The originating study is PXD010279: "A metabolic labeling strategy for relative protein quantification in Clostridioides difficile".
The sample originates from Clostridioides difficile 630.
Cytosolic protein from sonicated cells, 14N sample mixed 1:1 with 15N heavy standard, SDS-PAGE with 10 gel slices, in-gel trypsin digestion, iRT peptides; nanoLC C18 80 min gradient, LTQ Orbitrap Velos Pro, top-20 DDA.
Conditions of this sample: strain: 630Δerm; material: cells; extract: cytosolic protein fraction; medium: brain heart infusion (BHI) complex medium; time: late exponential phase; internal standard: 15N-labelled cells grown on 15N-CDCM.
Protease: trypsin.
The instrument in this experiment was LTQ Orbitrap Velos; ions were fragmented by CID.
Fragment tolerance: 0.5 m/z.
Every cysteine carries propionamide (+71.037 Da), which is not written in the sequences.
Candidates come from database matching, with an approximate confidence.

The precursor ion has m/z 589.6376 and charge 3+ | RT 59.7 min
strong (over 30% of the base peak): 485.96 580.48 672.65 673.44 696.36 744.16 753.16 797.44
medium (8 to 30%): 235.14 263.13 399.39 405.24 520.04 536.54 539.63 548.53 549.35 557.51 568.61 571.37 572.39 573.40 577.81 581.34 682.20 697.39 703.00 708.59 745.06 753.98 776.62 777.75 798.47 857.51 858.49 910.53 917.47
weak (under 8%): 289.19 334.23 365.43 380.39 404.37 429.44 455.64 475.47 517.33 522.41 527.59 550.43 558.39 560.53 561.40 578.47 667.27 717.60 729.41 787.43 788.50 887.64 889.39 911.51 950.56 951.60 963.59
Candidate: YVAAPAVGQLTFDATDK (99%)
PTMs: none
Calculated monoisotopic mass: 1765.8887 Da
Error: +1.3 ppm
Share of listed intensity explained: 49%
Cleavages seen: 10 of 16
From protein: Hemagglutinin/adhesin cwpV (cwpV, Q188W0)
Organism: Clostridioides difficile
Explained peaks: {"y5": 549.35, "y6 +F": 696.36, "y7 +T": 797.44, "y7²⁺": 399.39, "y8 +L": 910.53, "y9²⁺ +Q": 520.04, "y10²⁺ +G": 548.53, "y13²⁺ +PAV": 682.20, "y14²⁺ +A": 717.60, "y15²⁺ +A": 753.16, "b2 +YV": 263.13, "b3 +A": 334.23, "b4 +A": 405.24, "b8": 729.41, "b8²⁺": 365.43, "b9 +Q": 857.51, "b9²⁺": 429.44, "b10²⁺ +L": 485.96, "b11²⁺ +T": 536.54, "b14²⁺ +FDA": 703.00, "y14-H2O²⁺": 708.59, "a2": 235.14, "y5 isotope": 550.43, "y6 isotope": 697.39, "y7 isotope": 798.47, "b9 isotope": 858.49, "y8 isotope": 911.51}